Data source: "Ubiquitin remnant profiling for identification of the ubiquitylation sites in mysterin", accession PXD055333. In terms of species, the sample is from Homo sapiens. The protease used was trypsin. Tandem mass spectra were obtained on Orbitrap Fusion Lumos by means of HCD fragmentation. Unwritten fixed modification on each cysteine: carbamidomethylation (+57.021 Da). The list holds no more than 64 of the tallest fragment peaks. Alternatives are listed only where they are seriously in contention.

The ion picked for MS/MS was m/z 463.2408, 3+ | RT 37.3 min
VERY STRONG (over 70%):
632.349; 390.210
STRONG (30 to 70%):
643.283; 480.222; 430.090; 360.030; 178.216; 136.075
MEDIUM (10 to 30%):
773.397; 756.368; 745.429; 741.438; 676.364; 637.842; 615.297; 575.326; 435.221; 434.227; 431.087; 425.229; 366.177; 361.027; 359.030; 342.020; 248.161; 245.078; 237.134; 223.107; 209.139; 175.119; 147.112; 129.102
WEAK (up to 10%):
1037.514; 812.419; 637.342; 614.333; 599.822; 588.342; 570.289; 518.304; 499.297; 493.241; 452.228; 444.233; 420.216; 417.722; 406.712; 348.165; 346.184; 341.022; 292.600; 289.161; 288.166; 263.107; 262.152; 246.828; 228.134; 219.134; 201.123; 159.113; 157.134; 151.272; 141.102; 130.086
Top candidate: HVENYLK[GG]TNR
Confidence in the match: 99%
Other candidates: none in contention
Calculated mass: 1386.7004 Da; Share of listed intensity explained: 45%; Cleavages seen: 8 of 9; Order taken from the database: H1-V2
Peak assignments: immonium Y = 136.075, y1 = 175.119, a2 = 209.139, b2 = 237.134, y2 = 289.161, b3-H2O = 348.165, b3 = 366.177, y3 = 390.210, a4 = 452.228, b4 = 480.222, y4-H2O = 614.333, y4 = 632.349, b5 = 643.283, y5 = 745.429, b6 = 756.368